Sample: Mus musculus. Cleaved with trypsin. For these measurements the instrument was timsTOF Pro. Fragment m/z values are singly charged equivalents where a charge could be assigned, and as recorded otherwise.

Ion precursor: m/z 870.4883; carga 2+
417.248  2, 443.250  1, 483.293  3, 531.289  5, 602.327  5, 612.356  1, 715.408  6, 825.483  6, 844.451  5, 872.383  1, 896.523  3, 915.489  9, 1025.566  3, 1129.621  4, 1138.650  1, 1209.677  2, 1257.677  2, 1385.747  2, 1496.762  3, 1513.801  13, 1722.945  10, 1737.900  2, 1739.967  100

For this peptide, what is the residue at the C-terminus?
R, that is, arginine.

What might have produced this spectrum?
{"IIQQQK[hydroxyisobutyryl]AELANIER": "90%"}

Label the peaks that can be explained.
y3 (417.25); b4 (483.29); y4 (531.29); y5 (602.33); y6 (715.41); b6 (825.48); y7 (844.45); b7 (896.52); y8 (915.49); b8 (1025.57); y9 (1129.62); b9 (1138.65); b10 (1209.68); y10 (1257.68); y11 (1385.75); y12-17 (1496.76); y12 (1513.80); p (1739.97)